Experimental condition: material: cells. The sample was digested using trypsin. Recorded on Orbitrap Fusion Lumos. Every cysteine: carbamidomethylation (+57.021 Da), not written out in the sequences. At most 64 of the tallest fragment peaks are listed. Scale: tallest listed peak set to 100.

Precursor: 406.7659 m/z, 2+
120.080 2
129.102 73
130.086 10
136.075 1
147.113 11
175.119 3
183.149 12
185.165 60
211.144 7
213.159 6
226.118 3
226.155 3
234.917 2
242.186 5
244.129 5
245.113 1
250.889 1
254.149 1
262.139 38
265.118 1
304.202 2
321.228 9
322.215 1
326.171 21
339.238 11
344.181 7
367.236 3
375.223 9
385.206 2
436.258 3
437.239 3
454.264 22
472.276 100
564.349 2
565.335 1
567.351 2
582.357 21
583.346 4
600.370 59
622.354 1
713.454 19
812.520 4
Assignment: KPLVIDK [75%] or LVKPVEK [10%]
Observed mass: 811.517 Da
Fragment ions (best match):
- y(1)-H2O, 129.102
- y(1)-NH3, 130.086
- y(1), 147.113
- b(4)-NH3^2, 211.144
- b(2), 226.155
- y(2)-H2O, 244.129
- y(2)-NH3, 245.113
- y(2), 262.139
- b(3)-H2O, 321.228
- b(3)-NH3, 322.215
- b(3), 339.238
- y(3), 375.223
- p, 812.520